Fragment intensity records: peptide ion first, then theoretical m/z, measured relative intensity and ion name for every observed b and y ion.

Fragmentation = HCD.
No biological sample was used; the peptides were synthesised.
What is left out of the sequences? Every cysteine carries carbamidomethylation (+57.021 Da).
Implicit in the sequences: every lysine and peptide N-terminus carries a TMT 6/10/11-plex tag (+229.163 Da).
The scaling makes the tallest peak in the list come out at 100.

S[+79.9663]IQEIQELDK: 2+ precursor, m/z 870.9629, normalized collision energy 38
376.276 / 100.00 y1
397.169 / 21.00 b1
491.303 / 21.00 y2
604.387 / 23.00 y3
638.311 / 6.00 b3
733.429 / 16.00 y4
767.354 / 8.00 b4
861.488 / 16.00 y5
880.438 / 3.00 b5
974.572 / 11.00 y6
1008.496 / 1.00 b6
1103.615 / 6.00 y7
1137.539 / 1.00 b7
1231.673 / 4.00 y8
1250.623 / 1.00 b8
1344.757 / 2.00 y9

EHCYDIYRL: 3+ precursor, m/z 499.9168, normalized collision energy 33
132.102 / 1.00 y1
248.639 / 25.00 b2^2
288.203 / 5.00 y2
328.655 / 52.00 b3^2
340.192 / 1.00 y5^2
359.213 / 45.00 b1
410.186 / 7.00 b4^2
451.266 / 38.99 y3
467.700 / 52.00 b5^2
496.272 / 100.00 b2
501.739 / 5.00 y7^2
524.242 / 3.00 b6^2
564.350 / 38.99 y4
570.269 / 2.00 y8^2
656.302 / 13.00 b3
679.377 / 64.99 y5
842.441 / 32.01 y6
934.393 / 3.00 b5
1002.471 / 9.00 y7

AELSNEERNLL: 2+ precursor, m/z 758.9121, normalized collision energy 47
132.102 / 4.00 y1
245.186 / 4.00 y2
301.207 / 56.98 b1
387.211 / 3.00 y6^2
430.250 / 100.00 b2
515.330 / 24.00 y4
543.334 / 33.01 b3
630.366 / 26.00 b4
644.373 / 11.00 y5
744.409 / 18.99 b5
773.415 / 2.00 y6
873.452 / 9.00 b6
887.458 / 1.00 y7
974.490 / 6.00 y8
1002.494 / 7.00 b7
1087.574 / 2.00 y9